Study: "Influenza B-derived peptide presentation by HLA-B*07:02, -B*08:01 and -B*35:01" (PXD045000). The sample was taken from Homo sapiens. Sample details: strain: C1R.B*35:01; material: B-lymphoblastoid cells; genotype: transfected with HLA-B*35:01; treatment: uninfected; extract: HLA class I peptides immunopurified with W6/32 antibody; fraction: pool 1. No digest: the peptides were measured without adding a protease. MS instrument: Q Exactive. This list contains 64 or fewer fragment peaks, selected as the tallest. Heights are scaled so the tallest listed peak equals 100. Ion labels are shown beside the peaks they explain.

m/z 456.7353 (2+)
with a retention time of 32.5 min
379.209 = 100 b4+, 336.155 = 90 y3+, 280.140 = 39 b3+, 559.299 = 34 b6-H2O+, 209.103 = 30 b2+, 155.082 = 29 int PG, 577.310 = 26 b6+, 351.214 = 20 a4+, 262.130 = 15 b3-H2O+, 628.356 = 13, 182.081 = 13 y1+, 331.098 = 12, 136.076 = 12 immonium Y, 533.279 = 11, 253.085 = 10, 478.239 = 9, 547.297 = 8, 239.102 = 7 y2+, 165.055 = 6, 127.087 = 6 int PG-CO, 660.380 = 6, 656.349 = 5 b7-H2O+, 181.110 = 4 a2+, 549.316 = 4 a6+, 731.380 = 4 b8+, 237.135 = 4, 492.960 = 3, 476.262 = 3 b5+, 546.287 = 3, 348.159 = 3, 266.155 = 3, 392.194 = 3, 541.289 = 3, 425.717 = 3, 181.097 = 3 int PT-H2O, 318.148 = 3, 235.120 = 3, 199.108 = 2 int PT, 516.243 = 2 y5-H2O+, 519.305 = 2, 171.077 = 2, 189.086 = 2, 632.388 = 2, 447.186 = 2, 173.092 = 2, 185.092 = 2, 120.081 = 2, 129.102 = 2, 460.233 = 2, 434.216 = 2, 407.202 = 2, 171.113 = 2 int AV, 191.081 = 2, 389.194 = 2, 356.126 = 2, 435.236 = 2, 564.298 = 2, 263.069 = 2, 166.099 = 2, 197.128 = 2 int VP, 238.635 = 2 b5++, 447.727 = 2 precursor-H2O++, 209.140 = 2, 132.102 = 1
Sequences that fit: {"HAAVPTPGY": 0.99}
Modifications: none; Elemental formula: C42H61N11O12; Theoretical neutral mass: 911.4501 Da; Mass error: +6.5 ppm; Share of listed intensity explained: 75%; Protein: Guanylate-binding protein 4 (GBP4, Q96PP9); Protein's organism: Homo sapiens; Order not shown by the fragments: H1-A2